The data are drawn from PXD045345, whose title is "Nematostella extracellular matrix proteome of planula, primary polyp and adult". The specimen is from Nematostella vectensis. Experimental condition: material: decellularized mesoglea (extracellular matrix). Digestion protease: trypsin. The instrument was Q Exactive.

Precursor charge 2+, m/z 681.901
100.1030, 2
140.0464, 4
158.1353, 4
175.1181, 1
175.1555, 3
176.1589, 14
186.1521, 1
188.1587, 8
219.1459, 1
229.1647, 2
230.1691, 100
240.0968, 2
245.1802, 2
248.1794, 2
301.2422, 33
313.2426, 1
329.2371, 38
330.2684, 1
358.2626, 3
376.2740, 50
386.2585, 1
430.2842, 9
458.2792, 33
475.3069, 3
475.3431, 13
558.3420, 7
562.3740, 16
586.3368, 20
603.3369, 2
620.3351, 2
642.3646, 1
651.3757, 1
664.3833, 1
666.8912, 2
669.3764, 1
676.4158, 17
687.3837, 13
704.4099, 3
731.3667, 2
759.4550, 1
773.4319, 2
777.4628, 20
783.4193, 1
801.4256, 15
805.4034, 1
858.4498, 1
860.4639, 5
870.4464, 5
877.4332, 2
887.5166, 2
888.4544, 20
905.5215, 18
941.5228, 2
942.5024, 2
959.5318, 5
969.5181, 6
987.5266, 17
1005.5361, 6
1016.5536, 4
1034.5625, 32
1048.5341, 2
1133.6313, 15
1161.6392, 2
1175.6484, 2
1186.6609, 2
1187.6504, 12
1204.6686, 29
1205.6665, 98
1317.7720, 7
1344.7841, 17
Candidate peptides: {"[+229.1629]-VEQTNSVK[+229.1629]": "near certain"}
Modifications: a TMT 6/10/11-plex tag on the N-terminus and a TMT 6/10/11-plex tag on K8
Elemental formula: C53[13C]8H105N13[15N]2O19
Monoisotopic mass: 1361.7920 Da
Bond coverage: 7 of 7
Protein: PB1 domain-containing protein (NEMVEDRAFT_v1g243127, A7S631)
Residues: 205-212
Matched peaks: 230.17 cleaved tag, 376.27 y1, 329.24 b1, 458.28 b2, 301.24 a1, 1034.56 y7, 777.46 y5, 888.45 b6, 586.34 b3, 905.52 y6, 676.42 y4, 987.53 b7, 562.37 y3, 801.43 b5, 475.34 y2, 687.38 b4, 430.28 a2, 558.34 a3, 969.52 b7-H2O, 959.53 a7, 870.45 b6-H2O, 860.46 a6, 1016.55 y7-H2O, 358.26 y1-H2O, 887.52 y6-H2O, 773.43 a5, 669.38 b4-H2O, 759.46 y5-H2O, 783.42 b5-H2O